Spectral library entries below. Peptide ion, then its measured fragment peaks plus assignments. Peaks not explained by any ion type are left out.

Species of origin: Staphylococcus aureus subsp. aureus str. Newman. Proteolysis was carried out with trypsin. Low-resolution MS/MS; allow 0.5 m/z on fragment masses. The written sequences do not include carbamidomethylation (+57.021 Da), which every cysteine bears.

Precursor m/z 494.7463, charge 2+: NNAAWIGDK
[147.15,4] = y(1)+
[212.00,12] = b(2)-NH3+
[229.01,23] = b(2)+
[283.18,10] = b(3)-NH3+
[300.14,23] = b(3)+
[302.09,14] = y(3)-NH3+
[319.14,100] = y(3)+
[354.14,8] = b(4)-NH3+
[371.09,9] = b(4)+
[432.23,24] = y(4)+
[437.84,35] = y(8)++
[486.21,63] = parent-H2O++
[557.35,4] = b(5)+
[618.26,62] = y(5)+
[653.30,14] = b(6)-NH3+
[670.43,6] = b(6)+
[689.41,81] = y(6)+
[727.44,4] = b(7)+
[760.45,71] = y(7)+
[761.34,3] = y(7)+ iso1
[825.30,10] = b(8)-NH3+
[842.35,18] = b(8)+
[857.47,3] = y(8)-NH3+
[874.53,4] = y(8)+
Reliability: 0.99

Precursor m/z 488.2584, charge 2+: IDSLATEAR
[175.11,2] = y(1)+
[229.01,13] = b(2)+
[246.09,5] = y(2)+
[298.12,2] = b(3)-H2O+
[316.14,5] = b(3)+
[365.18,10] = y(7)-H2O++
[375.24,6] = y(3)+
[411.24,11] = b(4)-H2O+
[476.30,34] = y(4)+
[479.24,100] = parent-H2O++
[529.28,2] = y(5)-H2O+
[547.30,44] = y(5)+
[583.41,2] = b(6)-H2O+
[660.44,7] = y(6)+
[729.49,5] = y(7)-H2O+
[747.45,32] = y(7)+
[862.45,5] = y(8)+
Reliability: 0.99

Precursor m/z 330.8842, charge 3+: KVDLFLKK
[120.06,24] = imm(F)
[147.06,7] = y(1)+
[382.30,25] = y(6)++
[388.27,53] = y(3)+
[413.94,25] = b(7)-H2O++
[431.82,100] = y(7)++
[439.29,30] = b(4)-NH3+
[456.30,10] = b(4)+
[535.49,11] = y(4)+
[586.36,8] = b(5)-NH3+
Reliability: 0.99